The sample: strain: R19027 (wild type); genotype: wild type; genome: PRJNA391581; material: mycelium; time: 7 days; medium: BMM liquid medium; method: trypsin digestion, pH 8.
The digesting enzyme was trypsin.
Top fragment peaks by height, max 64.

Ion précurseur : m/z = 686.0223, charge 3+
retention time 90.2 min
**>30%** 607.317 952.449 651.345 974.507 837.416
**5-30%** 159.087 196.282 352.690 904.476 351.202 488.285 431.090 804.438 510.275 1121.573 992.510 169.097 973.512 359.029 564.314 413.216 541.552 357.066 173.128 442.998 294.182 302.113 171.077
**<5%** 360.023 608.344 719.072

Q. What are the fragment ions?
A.
ion	m/z
y2	294.182
y3	351.202
y5	564.314
y6	651.345
y7	837.416
y8	952.449
b2	169.097
b4	413.216
b5	510.275
b6	607.317
b9	904.476
b10-H2O	973.512
int DW	302.113
int PPPPV	488.285

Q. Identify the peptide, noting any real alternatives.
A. APFPPPPVTSIDWSNVGFK
Certainty: 99%
Next best: n/a

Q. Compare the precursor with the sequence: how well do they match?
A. theoretical_mz=686.0228; error=-0.7 ppm.

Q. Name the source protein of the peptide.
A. Branched-chain amino acid aminotransferase (SMACR_01473, A0A8S8ZVB6), residues 2 to 20.